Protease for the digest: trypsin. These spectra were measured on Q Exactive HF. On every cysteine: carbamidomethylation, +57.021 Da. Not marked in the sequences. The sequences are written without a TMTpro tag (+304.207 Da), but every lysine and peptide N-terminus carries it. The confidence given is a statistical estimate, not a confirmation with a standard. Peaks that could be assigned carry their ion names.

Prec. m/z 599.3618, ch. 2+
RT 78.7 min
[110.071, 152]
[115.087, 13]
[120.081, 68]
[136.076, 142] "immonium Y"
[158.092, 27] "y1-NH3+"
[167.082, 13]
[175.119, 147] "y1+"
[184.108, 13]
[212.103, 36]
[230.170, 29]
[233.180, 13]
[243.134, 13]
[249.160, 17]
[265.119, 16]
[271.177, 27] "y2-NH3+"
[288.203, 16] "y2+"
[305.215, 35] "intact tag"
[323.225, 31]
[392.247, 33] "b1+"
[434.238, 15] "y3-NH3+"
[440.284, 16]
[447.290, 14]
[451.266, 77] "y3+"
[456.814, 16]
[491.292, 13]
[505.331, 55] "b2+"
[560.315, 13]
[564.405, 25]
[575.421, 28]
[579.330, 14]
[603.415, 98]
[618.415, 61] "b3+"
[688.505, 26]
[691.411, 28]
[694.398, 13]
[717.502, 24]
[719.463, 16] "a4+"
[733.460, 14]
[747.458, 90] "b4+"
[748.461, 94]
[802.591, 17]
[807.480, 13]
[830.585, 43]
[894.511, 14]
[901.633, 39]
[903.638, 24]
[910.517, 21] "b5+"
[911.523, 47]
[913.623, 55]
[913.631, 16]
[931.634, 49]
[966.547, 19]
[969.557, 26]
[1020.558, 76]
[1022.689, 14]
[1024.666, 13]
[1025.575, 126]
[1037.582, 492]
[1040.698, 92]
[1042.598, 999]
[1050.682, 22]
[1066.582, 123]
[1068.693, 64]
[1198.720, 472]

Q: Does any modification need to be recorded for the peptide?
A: No reportable modification.

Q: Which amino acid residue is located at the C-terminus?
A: That is arginine (R).

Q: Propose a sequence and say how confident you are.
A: SILEYLR
ID confidence: fairly confident
Could also be: SLLEYIR (doubtful)